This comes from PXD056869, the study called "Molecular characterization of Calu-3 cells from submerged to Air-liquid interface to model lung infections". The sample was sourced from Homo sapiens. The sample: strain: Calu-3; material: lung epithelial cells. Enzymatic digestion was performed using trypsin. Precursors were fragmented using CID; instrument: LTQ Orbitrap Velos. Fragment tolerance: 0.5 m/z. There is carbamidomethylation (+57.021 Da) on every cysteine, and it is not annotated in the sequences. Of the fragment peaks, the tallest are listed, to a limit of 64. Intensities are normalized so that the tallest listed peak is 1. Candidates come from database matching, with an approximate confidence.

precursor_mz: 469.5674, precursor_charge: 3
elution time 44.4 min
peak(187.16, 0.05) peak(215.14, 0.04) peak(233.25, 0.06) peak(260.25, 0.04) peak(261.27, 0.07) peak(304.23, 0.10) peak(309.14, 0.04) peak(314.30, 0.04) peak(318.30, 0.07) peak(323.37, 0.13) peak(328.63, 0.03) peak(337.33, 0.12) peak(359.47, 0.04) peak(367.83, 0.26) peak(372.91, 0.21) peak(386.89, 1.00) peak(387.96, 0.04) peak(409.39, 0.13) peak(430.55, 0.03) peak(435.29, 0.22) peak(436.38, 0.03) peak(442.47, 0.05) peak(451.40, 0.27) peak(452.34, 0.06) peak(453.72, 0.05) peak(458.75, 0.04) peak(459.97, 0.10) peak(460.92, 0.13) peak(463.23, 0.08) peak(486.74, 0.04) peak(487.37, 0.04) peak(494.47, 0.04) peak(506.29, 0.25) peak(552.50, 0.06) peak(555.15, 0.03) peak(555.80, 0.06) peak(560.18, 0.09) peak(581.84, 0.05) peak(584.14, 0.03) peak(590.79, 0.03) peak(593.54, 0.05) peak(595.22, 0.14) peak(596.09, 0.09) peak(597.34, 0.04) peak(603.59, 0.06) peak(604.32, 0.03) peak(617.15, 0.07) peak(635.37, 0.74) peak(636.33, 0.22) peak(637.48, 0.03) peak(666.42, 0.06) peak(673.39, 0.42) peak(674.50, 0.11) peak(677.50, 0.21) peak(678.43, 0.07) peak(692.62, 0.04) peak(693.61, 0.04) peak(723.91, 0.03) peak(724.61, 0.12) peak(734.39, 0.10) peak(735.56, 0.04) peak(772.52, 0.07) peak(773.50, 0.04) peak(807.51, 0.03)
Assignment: KEGMNIVEAMER
Est. probability: 0.99
Not ruled out: none
Mods: none; Monoisotopic mass: 1405.6694 Da; Bond coverage: 6 of 11; Protein match: Peptidyl-prolyl cis-trans isomerase A (PPIA, P62937); Measured neutral mass: 1405.680 Da; Residues the ladder does not order: K1-N5, E11-R12
Peak assignments: y2 +ER at 304.23; y3 +M at 435.29; y4 +A at 506.29; y5 +E at 635.37; y6 +V at 734.39; y6++ at 367.83; b5 at 560.18; b6 +I at 673.39; b6++ at 337.33; b7 +V at 772.52; b7++ at 386.89; b8++ +E at 451.40; y3 M+1 at 436.38; y5 M+1 at 636.33; b6 M+1 at 674.50; y6 M+1 at 735.56; b7 M+1 at 773.50